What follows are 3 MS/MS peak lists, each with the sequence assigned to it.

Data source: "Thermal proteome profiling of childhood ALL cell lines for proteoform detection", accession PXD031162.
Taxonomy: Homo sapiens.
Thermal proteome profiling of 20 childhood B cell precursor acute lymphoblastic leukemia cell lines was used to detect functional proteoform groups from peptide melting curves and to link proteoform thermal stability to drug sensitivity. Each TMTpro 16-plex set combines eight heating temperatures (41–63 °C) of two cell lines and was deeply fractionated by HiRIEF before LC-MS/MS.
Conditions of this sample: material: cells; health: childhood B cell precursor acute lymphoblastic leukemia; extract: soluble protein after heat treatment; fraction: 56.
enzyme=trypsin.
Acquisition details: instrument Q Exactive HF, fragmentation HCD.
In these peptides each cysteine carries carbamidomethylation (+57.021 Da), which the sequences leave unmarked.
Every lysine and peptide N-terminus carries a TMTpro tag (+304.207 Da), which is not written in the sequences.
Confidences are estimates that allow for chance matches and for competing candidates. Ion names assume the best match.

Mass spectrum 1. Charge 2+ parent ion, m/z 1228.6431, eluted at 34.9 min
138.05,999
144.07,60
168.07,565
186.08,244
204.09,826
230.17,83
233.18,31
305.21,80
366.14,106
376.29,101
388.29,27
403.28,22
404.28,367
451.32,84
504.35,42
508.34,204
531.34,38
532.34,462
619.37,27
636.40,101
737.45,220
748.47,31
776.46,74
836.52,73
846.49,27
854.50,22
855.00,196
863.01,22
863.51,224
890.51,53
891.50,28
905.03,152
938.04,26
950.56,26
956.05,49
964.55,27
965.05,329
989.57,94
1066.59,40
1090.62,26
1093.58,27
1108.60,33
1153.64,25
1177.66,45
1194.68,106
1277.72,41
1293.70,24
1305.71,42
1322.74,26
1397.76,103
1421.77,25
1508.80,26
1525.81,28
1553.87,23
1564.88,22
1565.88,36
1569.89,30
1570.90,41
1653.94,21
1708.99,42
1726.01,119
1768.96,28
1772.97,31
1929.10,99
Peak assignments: HexNAc fragment oxonium = 138.05, HexNAc fragment oxonium = 144.07, HexNAc-2H2O oxonium = 168.07, HexNAc-H2O oxonium = 186.08, HexNAc oxonium = 204.09, tag ion = 305.21, HexHexNAc oxonium = 366.14, a1 = 376.29, b1 = 404.28, y1 = 451.32, a2 = 504.35, y2 = 508.34, b2 = 532.34, y3-NH3 = 619.37, y3 = 636.40, y4 = 737.45, a4 = 748.47, b4 = 776.46, y5 = 836.52, Y0²⁺ = 863.51, b5 = 890.51, y6 = 950.56, Y1²⁺ = 965.05, b6 = 989.57, Y2²⁺ = 1066.59, b7 = 1090.62, y8-NH3 = 1177.66, y8 = 1194.68, y9-NH3 = 1305.71, y9 = 1322.74, Y0 = 1726.01, Y1 = 1929.10
Peptide call: VQPFN[Glycan:HexNAc2Hex2]VTQGK
Conf.: probable
Mass error: +0.1 ppm
Protein: Lysosome-associated membrane glycoprotein 2 (LAMP2, P13473)
Protein positions: 352-361
Neutral mass: 2455.272 Da
Stretches of unproven order: P3-F4

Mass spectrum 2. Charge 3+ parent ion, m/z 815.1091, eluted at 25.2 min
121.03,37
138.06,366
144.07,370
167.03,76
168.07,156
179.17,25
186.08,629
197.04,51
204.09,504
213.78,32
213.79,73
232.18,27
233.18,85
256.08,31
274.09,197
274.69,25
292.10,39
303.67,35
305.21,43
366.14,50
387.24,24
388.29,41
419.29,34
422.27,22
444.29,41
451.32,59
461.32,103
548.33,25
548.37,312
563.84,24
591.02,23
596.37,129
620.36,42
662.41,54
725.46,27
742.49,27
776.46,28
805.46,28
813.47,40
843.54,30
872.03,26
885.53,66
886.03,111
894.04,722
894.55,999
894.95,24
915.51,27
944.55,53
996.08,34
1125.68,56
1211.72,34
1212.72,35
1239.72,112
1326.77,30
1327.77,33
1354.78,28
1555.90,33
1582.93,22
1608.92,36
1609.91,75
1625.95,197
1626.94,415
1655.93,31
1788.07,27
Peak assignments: HexNAc fragment oxonium = 138.06, HexNAc fragment oxonium = 144.07, HexNAc-2H2O oxonium = 168.07, HexNAc-H2O oxonium = 186.08, HexNAc oxonium = 204.09, NeuAc-H2O oxonium = 274.09, y2²⁺ = 274.69, NeuAc oxonium = 292.10, tag ion = 305.21, HexHexNAc oxonium = 366.14, b5²⁺ = 422.27, y1 = 451.32, b1 = 461.32, y2 = 548.37, Y0³⁺ = 596.37, b9²⁺ = 620.36, y3 = 662.41, b4-NH3 = 725.46, b4 = 742.49, y4 = 776.46, b5 = 843.54, Y0²⁺ = 894.04, Y0²⁺+i = 894.55, y6 = 944.55, b8 = 1125.68, y9-H2O = 1211.72, y9-H2O+i = 1212.72, b9 = 1239.72, y10 = 1326.77, y10+i = 1327.77
Peptide call: RPAIT[Glycan:O-HexNAc1Hex1NeuAc1]PANNPK
Conf.: probable
Mass error: +2.8 ppm
Neutral mass: 2442.305 Da
Stretches of unproven order: P2-I4, P6-A7

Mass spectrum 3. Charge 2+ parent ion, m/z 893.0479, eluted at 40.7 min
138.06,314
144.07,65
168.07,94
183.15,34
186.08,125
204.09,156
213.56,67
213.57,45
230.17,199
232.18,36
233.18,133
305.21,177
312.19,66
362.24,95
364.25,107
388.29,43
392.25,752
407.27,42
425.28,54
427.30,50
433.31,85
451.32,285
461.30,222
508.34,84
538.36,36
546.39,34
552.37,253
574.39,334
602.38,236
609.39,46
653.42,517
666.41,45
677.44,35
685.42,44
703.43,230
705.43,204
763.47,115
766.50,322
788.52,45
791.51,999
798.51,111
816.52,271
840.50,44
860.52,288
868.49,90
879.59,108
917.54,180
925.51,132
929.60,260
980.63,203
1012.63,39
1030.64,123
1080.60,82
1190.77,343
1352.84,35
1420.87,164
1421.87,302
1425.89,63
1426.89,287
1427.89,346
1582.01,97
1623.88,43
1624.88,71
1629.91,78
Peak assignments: HexNAc fragment oxonium = 138.06, HexNAc fragment oxonium = 144.07, HexNAc-2H2O oxonium = 168.07, HexNAc-H2O oxonium = 186.08, HexNAc oxonium = 204.09, tag ion = 305.21, int. PIT = 312.19, a1 = 364.25, b1 = 392.25, int. PITI = 425.28, y1-H2O = 433.31, y1 = 451.32, a2 = 461.30, y7-H2O²⁺ = 538.36, y2 = 552.37, a3 = 574.39, b3 = 602.38, y3 = 653.42, b4-H2O = 685.42, b4 = 703.43, y4 = 766.50, a5 = 788.52, Y0²⁺ = 791.51, b5-H2O = 798.51, b5 = 816.52, y5 = 879.59, b6 = 929.60, y6 = 980.63, b7-H2O = 1012.63, b7 = 1030.64, y8 = 1190.77, Y0 = 1582.01
Peptide call: SPITIITTK with O-linked sugar of composition HexNAc1 (+203.079 Da) (unlocalised)
Conf.: probable
Neutral mass: 1784.081 Da